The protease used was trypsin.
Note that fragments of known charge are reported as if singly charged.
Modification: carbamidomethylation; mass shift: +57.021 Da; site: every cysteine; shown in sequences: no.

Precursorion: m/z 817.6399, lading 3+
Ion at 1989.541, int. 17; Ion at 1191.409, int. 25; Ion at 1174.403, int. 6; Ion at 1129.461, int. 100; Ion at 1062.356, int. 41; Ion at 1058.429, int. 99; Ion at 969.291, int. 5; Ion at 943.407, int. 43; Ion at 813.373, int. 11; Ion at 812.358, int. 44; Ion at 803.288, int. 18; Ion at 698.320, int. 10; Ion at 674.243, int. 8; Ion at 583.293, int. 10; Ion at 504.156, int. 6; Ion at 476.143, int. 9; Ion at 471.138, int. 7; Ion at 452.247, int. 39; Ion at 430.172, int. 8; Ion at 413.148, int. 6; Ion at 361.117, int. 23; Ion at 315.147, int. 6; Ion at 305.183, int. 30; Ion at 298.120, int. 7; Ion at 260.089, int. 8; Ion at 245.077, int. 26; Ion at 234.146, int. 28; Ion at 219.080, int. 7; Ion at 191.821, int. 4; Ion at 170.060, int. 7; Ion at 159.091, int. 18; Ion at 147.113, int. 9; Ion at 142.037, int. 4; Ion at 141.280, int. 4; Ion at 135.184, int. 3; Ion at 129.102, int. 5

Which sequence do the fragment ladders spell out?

In neutral form, the 3+ precursor at m/z 817.6399 has a mass of 2449.898 Da.

Take water plus a proton (19.018) as the start and read the y series from the C-terminus:
y1 147.113: +128.095 = K
y2 234.146: +87.033 = S
y3 305.183: +71.037 = A
y4 452.247: +147.064 = F
y5 583.293: +131.046 = M
y6 698.320: +115.027 = D
y7 812.358: +114.038 = N
y8 943.407: +131.049 = M
y9 1058.429: +115.022 = D
y10 1129.461: +71.032 = A
What remains between the final y ion and the whole peptide (MH+)? 1321.44 = an unassigned stretch

From a start of one proton (1.007), the b ions read from the N-terminal end:
b2 315.147: +314.140 = a mass that would fit Q + W
b3 430.172: +115.025 = D
b5 674.243: +244.071 = a mass that would fit D + E, or M(+15.99) + P
b6 803.288: +129.045 = E
b(n) 1062.356: +259.068 = an unassigned stretch
b(n) 1191.409: +129.053 = E

b 1191.409 plus y 1129.461 differs from the neutral mass plus two protons by 131.04 = M

From these steps alone: <gap 314.140>D<gap 244.071>E<gap 259.068>EMADMNDMFASK.

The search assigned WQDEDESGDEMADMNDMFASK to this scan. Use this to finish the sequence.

314.140 = WQ (calculated 314.138)
244.071 = ED (calculated 244.070)
259.068 = SGD (calculated 259.080)
The peptide's calculated mass is 2449.898 Da.

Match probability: 99%
Assignments:
m/z 1129.461: y10
m/z 1058.429: y9
m/z 812.358: y7
m/z 943.407: y8
m/z 1062.356: b9
m/z 452.247: y4
m/z 305.183: y3
m/z 234.146: y2
m/z 245.077: int DE
m/z 1191.409: b10
m/z 361.117: int DMN
m/z 803.288: b6
m/z 159.091: immonium W
m/z 583.293: y5
m/z 698.320: y6
m/z 476.143: int DMND
m/z 147.113: y1
m/z 674.243: b5
m/z 260.089: int SGD
m/z 430.172: b3
m/z 298.120: b2-NH3
m/z 1174.403: b10-NH3
m/z 315.147: b2
m/z 413.148: b3-NH3
m/z 129.102: y1-H2O